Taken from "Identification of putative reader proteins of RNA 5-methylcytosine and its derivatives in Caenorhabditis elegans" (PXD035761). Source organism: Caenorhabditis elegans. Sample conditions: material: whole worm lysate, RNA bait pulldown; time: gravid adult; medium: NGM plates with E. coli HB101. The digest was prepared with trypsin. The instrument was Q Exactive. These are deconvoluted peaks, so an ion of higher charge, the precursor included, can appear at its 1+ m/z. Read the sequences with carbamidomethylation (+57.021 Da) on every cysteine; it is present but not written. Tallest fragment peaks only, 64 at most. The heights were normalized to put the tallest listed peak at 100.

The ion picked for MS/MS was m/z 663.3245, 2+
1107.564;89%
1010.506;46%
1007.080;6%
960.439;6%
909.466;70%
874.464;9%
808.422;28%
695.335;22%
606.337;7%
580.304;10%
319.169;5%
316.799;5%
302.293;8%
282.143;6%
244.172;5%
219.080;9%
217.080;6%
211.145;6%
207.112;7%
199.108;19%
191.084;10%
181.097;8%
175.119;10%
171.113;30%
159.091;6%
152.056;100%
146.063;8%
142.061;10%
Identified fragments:
175.12  y1
580.30  y4
695.34  y5
808.42  y6
909.47  y7
1010.51  y8
1107.56  y9
219.08  b2
191.08  a2
171.11  int(PT-CO)
181.10  int(PT-H2O)
199.11  int(PT)
Sequence: MSPTTIDEIYR (prob. 99%)
Modifications: none; Formula: C57H92N14O20S; Theoretical neutral mass: 1324.6333 Da; Explained intensity: 64%; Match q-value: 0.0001; From protein: TOG domain-containing protein (gcn-1, B3CJ34); Residues: 2384-2394; Order not shown by the fragments: M1-S2, E8-Y10